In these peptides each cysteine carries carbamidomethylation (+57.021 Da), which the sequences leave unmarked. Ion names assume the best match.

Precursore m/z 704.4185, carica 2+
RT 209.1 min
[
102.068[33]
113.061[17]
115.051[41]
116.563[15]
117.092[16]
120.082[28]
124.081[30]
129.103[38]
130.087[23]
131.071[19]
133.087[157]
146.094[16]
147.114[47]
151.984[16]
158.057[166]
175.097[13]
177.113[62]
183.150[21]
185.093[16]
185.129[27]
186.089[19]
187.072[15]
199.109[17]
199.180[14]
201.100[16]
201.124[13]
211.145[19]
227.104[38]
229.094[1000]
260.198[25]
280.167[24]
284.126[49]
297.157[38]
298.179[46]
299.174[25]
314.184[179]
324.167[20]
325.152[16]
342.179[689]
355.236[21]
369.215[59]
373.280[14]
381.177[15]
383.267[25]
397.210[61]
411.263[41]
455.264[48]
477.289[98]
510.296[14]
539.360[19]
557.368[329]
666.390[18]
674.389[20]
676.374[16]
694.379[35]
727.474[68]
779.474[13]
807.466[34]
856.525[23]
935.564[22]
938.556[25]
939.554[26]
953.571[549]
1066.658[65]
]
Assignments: y1 (147.11) | y2 (260.20) | y3 (373.28) | y5 (557.37) | y7 (727.47) | y8 (856.53) | y9 (953.57) | y9(2+) (477.29) | y10 (1066.66) | b1 (158.06) | b2 (229.09) | b3 (342.18) | b4 (455.26) | y1-H2O (129.10) | y1-NH3 (130.09) | y5-H2O (539.36) | y7-H2O(2+) (355.24) | y9-H2O (935.56) | b3-H2O (324.17) | b3-NH3 (325.15) | a2 (201.10) | a3 (314.18) | internal-LP-CO (183.15) | internal-PS (185.09) | internal-AL (185.13) | internal-EG (187.07) | internal-PE-CO (199.11) | internal-SL (201.12) | internal-LP (211.15) | internal-PE (227.10) | internal-IPS-H2O (280.17) | internal-PEG (284.13) | internal-IPS (298.18) | internal-LPEG (397.21) | internal-IPSL (411.26)
Putative peptide: (+43.01)-NALLPEGIPSLLK, 0.99
Mods: carbamylation on the N-terminus
Molecular formula: C64H110N16O19
Monoisotopic mass: 1406.8133 Da
Precursor mass error: +6.5 ppm
Explained intensity: 82%
Backbone bonds with an ion: 10 of 12
Observed mass: 1406.822 Da

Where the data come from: The sample was sourced from Homo sapiens. Conditions of this sample: method: Q Exactive, LC-MS/MS. The proteins underwent trypsin digestion. Fragmentation type: HCD.